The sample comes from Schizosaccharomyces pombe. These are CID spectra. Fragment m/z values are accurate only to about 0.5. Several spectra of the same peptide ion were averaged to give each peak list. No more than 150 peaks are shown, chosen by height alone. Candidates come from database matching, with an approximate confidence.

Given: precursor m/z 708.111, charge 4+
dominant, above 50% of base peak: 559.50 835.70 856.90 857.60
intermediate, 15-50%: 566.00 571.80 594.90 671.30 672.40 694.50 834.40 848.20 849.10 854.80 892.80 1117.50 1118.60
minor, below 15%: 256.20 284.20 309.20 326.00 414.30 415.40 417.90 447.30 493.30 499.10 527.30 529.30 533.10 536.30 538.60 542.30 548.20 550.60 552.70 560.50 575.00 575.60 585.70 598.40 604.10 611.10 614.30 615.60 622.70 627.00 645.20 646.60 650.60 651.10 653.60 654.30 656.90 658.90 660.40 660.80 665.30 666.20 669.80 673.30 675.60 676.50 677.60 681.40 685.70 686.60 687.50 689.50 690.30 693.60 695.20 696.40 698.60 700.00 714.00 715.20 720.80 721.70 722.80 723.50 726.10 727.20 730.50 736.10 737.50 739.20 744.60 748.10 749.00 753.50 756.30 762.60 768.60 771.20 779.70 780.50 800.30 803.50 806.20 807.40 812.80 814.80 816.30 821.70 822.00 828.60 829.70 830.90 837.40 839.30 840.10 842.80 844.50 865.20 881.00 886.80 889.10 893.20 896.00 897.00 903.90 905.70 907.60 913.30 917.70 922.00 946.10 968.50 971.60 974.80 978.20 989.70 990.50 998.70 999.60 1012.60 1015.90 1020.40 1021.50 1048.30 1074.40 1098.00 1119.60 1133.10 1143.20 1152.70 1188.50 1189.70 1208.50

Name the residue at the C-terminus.
It is lysine (K).

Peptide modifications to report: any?
No, nothing to report.

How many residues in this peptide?
Residue count: 28.

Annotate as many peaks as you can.
414.30: y(4), 527.30: y(5), 614.30: y(6), 671.30: y(7), 834.40: y(8), 1020.40: y(9), 1117.50: y(10), 559.50: y(10) 2+, 1188.50: y(11), 594.90: y(11) 2+, 779.70: y(22) 3+, 835.70: y(24) 3+, 854.80: y(25) 3+, 892.80: y(26) 3+, 326.00: b(4), 748.10: b(16) 2+, 821.70: b(17) 2+, 856.90: b(18) 2+, 998.70: b(20) 2+, 666.20: b(20) 3+, 548.20: b(7)-NH3 or b(17) 3+, 571.80: b(13) 2+ or b(18) 3+, 415.40: y(4) M+1, 672.40: y(7) M+1, 1021.50: y(9) M+1, 1118.60: y(10) M+1, 1189.70: y(11) M+1

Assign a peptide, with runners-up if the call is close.
GPNGPAAAVAAQHSQHFAPWYGSIPGLK 99%

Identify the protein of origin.
Pyruvate dehydrogenase E1 component subunit beta, mitochondrial (pdb1, Q09171), residues 151 to 178.